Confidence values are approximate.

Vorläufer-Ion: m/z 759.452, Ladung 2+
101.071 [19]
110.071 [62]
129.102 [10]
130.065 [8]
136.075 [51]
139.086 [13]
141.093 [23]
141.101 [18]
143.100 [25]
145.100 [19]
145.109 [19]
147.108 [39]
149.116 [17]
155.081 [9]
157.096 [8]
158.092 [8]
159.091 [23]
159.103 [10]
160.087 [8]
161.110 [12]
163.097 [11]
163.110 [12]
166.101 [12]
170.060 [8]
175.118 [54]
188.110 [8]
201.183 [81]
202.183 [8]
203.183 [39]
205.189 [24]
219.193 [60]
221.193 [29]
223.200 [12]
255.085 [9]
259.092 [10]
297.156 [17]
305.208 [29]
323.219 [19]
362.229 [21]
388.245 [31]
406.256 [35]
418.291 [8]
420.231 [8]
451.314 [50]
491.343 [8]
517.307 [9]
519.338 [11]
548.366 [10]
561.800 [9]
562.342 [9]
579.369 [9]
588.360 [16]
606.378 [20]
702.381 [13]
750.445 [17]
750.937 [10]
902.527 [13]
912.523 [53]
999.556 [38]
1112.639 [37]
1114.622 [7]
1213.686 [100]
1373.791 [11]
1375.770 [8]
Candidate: (itraq8)-TLSPAQVASALR (0.99)
Elemental formula: C59[13C]7H116N19[15N]O20
Monoisotopic mass: 1516.8880 Da
Matched intensity: 26%
Bonds covered: 6 of 11
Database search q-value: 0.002
Neutral mass: 1516.889 Da
Assigned peaks:
| m/z | ion |
|---|---|
| 175.118 | y1 |
| 912.523 | y9 |
| 999.556 | y10 |
| 1112.639 | y11 |
| 406.256 | b1 |
| 606.378 | b3 |
| 101.071 | Imm-Q |
| 297.156 | internal PAQ |
| 750.445 | prec-H2O++ |
| 588.360 | b3-H2O |
| 902.527 | b6 |
| 519.338 | b2 |
| 750.937 | prec-NH3++ |
| 517.307 | y5 |
| 158.092 | y1-NH3 |
| 491.343 | a2 |

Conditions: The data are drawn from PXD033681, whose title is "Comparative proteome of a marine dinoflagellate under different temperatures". Sample source (organism): Prorocentrum donghaiense. Sample conditions: material: cells; medium: K medium in filtered seawater (30 psu); itraq mix: 19, 22, 25 and 28 °C, two biological replicates each. Enzyme: trypsin. Fragment spectra were generated by HCD and measured on Q Exactive.